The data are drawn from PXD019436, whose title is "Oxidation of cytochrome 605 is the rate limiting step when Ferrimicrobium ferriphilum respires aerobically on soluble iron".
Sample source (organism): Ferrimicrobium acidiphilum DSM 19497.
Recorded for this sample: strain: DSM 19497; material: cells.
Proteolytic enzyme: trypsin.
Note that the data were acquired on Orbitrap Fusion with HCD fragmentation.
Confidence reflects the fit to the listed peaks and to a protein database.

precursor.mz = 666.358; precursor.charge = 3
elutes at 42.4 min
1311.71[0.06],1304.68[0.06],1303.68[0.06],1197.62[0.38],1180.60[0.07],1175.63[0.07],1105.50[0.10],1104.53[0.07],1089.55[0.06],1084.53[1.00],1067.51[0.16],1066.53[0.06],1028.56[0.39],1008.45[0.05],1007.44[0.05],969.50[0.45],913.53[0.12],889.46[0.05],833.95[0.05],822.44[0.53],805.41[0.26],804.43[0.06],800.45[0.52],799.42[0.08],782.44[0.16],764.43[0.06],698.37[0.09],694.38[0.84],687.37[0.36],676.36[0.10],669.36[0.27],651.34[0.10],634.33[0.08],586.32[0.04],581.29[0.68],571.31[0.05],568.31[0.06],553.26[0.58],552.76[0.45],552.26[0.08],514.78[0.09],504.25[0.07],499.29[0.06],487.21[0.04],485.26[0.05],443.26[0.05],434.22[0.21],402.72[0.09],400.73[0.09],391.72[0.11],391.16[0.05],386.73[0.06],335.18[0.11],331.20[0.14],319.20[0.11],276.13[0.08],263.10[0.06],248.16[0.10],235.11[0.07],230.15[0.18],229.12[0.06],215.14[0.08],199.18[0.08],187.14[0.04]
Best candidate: TKTPASTLLDFQLFDATK - 0.99
Molecular formula: C91H145N21O29
Share of listed intensity explained: 77%
Cleavages seen: 14 of 17
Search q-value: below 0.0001
Protein match: Ycf48-like protein (hcf1364, A0A0D8FQT2)
Neutral mass: 1996.052 Da
Peptide ends: one end was not made by the enzyme
Peak annotations:
y9 1084.53
y6 694.38
y5 581.29
y7 822.44
b8 800.45
y8 969.50
b10 1028.56
y10 1197.62
b7 687.37
b7-H2O 669.36
y7-NH3 805.41
y4 434.22
b2 230.15
b8-H2O 782.44
y9-NH3 1067.51
b3 331.20
b9 913.53
b7-H2O^2 335.18
b8-H2O^2 391.72
y3 319.20
y2 248.16
b10^2 514.78
y7-H2O^2 402.72
b8^2 400.73
int(FQ) 276.13
int(TL) 215.14
int(DF-CO) 235.11
b11 1175.63
int(LDFQ) 504.25
b12 13C 1304.68
b6-H2O 568.31
int(DF) 263.10
b12 1303.68
y9-H2O 1066.53
b5 499.29
int(LD) 229.12
y15^2 833.95
y8^2 485.26
int(DFQ) 391.16
b6 586.32
int(TL-CO) 187.14